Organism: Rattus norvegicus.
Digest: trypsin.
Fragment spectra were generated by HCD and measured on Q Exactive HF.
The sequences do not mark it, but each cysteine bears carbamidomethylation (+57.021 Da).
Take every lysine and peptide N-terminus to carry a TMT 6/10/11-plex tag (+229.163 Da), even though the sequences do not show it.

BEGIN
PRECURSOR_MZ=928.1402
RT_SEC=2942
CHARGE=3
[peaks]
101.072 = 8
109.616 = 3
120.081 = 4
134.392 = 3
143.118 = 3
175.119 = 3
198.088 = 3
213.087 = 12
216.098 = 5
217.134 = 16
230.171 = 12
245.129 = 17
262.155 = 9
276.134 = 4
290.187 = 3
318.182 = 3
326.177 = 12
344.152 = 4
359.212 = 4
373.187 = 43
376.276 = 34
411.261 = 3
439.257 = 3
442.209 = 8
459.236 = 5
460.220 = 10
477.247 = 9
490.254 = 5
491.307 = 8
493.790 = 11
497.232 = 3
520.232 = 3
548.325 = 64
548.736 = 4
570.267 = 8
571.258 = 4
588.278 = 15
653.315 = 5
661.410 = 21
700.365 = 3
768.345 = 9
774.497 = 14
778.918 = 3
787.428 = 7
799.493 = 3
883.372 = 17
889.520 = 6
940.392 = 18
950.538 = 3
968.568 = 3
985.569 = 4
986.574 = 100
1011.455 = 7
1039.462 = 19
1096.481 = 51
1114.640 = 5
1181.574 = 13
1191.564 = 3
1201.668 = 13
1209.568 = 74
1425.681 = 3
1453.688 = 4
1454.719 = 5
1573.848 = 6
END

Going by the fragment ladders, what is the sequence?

The precursor is at m/z 928.1402, its charge is 3+, and its neutral mass is 2781.399 Da.

y ladder, read from the C-terminal end, beginning with water plus a proton (19.018):
y1 376.276: +357.258 = K(+229.16)
y2 491.307: +115.031 = D
y3 548.325: +57.018 = G
y4 661.410: +113.085 = L/I
y5 774.497: +113.087 = L/I
y6 889.520: +115.023 = D
y7 986.574: +97.054 = P
y8 1114.640: +128.066 = Q
y9 1201.668: +87.028 = S
y ion 1573.848: +372.180 = residues not identified by this step
MH+ minus the last y ion: 1208.56 = residues not identified by this step

The b ions, taken from the N-terminus, build up from a proton (1.007):
b1 359.212: +358.205 = E with the terminal +229.16
b2 490.254: +131.042 = M
b3 653.315: +163.061 = Y
b4 768.345: +115.030 = D
b5 883.372: +115.027 = D
b6 940.392: +57.020 = G
b7 1039.462: +99.070 = V
b8 1096.481: +57.019 = G
b9 1209.568: +113.087 = L/I
b11 1453.688: +244.120 = possibly F + P, or L/I + M (order not shown)

The complement of y 1201.668 lies 128.06 from b 1453.688: Q

That gives EMYDDGVGL[244.120]QSQPDLLGDK; these steps do not settle the rest. Leu and Ile weigh the same, so both are written L.

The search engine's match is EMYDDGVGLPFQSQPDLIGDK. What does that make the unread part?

244.120 Da is PF, whose residues add up to 244.121.
The peptide's calculated mass is 2781.394 Da.

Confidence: secure
Marked peaks: 986.57 -> y7, 1209.57 -> b9, 548.33 -> y3, 1096.48 -> b8, 373.19 -> int(PFQ), 376.28 -> y1, 661.41 -> y4, 1039.46 -> b7, 940.39 -> b6, 883.37 -> b5, 245.13 -> int(PF), 217.13 -> int(PF-CO), 588.28 -> int(PFQSQ), 774.50 -> y5, 1181.57 -> a9, 1201.67 -> y9, 213.09 -> int(PD), 230.17 -> intact tag, 493.79 -> y7++, 460.22 -> int(PFQS), 768.35 -> b4, 101.07 -> imm(Q), 491.31 -> y2, 787.43 -> y12++, 1573.85 -> y12, 889.52 -> y6, 216.10 -> int(QS), 490.25 -> b2, 1114.64 -> y8, 653.32 -> b3, 359.21 -> b1, 120.08 -> imm(F), 276.13 -> int(FQ), 1453.69 -> b11, 198.09 -> int(QS-H2O), 778.92 -> y12-NH3++, 1191.56 -> b9-H2O, 968.57 -> y7-H2O, 439.26 -> int(PDLI)